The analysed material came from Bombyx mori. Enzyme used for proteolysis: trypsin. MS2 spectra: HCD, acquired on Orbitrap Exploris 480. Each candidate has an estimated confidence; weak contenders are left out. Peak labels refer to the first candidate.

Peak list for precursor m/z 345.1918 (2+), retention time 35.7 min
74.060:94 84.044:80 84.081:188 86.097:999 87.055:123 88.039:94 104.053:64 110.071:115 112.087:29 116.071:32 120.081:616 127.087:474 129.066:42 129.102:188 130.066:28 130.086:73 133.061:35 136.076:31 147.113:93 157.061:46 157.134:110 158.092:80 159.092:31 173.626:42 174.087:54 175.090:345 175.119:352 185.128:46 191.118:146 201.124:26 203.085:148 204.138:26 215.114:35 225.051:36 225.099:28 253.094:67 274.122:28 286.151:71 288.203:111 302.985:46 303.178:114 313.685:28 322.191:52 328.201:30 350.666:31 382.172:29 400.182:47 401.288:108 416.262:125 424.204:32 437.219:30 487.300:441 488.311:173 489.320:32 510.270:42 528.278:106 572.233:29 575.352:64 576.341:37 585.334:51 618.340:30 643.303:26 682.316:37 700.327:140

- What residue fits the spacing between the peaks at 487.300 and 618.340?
  The step is 131.040; methionine (M) has residue mass 131.040 and matches it.

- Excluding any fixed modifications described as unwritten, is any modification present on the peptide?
  Modifications to report: none.

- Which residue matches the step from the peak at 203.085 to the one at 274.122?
  Measured gap 71.037 versus residue mass 71.037: a match to alanine (A).

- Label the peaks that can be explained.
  [(175.119, "y1"), (303.178, "y3"), (416.262, "y4"), (487.300, "y5"), (618.340, "y6"), (203.085, "b2"), (274.122, "b3"), (158.092, "y1-17"), (286.151, "y3-17"), (175.090, "a2"), (86.097, "imm L/I"), (104.053, "imm M"), (112.087, "imm R-17")]

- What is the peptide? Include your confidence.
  {"AMAIGAR": "almost certain, 99%"}

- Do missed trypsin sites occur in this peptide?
  No, none.